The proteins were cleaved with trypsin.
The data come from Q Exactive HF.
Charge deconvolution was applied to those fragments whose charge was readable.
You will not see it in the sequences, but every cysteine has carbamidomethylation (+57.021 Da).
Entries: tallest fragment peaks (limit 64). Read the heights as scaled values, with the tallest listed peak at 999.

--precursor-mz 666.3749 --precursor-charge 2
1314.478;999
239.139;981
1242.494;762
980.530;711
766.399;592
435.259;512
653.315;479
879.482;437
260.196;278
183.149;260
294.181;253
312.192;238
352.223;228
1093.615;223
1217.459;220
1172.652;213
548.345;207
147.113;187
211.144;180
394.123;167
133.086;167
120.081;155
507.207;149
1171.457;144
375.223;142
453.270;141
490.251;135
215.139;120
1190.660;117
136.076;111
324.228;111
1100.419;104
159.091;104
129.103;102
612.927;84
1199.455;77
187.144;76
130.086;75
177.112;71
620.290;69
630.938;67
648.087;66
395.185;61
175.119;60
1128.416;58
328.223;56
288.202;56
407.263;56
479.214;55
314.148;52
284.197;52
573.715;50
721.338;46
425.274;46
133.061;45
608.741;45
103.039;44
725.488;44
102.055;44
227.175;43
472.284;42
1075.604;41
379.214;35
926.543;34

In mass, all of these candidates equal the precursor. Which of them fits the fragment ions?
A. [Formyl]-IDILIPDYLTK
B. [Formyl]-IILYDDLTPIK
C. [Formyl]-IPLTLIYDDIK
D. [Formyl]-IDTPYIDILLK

[Formyl]-IPLTLIYDDIK, choice C.

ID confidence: fairly high, 90%
Peak labels:
  239.14 b2
  980.53 y8
  766.40 y6
  435.26 b4-H2O
  653.32 y5
  879.48 y7
  260.20 y2
  294.18 internal-PLT-H2O
  312.19 internal-PLT
  352.22 b3
  1093.62 y9
  1172.65 y10-H2O
  548.35 b5-H2O
  147.11 y1
  211.14 a2
  394.12 internal-YDD
  507.21 internal-IYDD
  375.22 y3
  453.27 b4
  490.25 y4
  215.14 internal-LT
  1190.66 y10
  136.08 Imm-Y
  324.23 a3
  129.10 y1-H2O
  187.14 internal-LT-CO
  130.09 y1-NH3
  328.22 internal-LTL
  425.27 a4
  227.18 internal-LI
  1075.60 y9-H2O